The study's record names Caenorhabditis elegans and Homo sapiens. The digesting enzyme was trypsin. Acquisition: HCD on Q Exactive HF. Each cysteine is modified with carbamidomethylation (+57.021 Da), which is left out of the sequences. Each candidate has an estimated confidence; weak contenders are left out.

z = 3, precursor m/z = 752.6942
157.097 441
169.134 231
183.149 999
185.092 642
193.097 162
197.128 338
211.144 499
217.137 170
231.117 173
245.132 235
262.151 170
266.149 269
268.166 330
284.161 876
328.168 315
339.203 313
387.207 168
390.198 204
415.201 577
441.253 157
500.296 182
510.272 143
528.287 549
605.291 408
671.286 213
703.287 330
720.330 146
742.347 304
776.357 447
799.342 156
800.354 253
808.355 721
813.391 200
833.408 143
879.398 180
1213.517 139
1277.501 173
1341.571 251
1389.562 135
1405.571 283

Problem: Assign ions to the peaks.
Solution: 157.10 is a2, 169.13 is internal-PV-CO, 183.15 is internal-LP-CO, 185.09 is b2, 197.13 is internal-PV, 211.14 is internal-LP, 217.14 is internal-ML-CO, 231.12 is internal-VM, 245.13 is internal-ML, 266.15 is b3-H2O, 268.17 is internal-PIG, 284.16 is b3, 328.17 is internal-PVM, 339.20 is internal-PIGA, 387.21 is a4, 390.20 is y3, 415.20 is b4, 441.25 is internal-PVML, 510.27 is b5-H2O, 528.29 is b5, 605.29 is y5, 671.29 is y13-CH4SO²⁺, 703.29 is y13²⁺, 742.35 is y6, 776.36 is y15-CH4SO²⁺, 799.34 is y15-H2O²⁺, 808.36 is y15²⁺, 813.39 is y7, 1213.52 is y11-CH4SO, 1277.50 is y11, 1341.57 is y13-CH4SO, 1405.57 is y13

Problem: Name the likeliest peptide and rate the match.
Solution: SPVMLLPIGASDDM[Oxidation]AHSQNEK (confidence 0.99)

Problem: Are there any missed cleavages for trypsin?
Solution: The peptide contains none.

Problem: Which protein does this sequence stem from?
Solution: Peptidase M20 dimerisation domain-containing protein (CELE_Y71H2AM.11, Q9BL46, Caenorhabditis elegans), residues 429 to 449.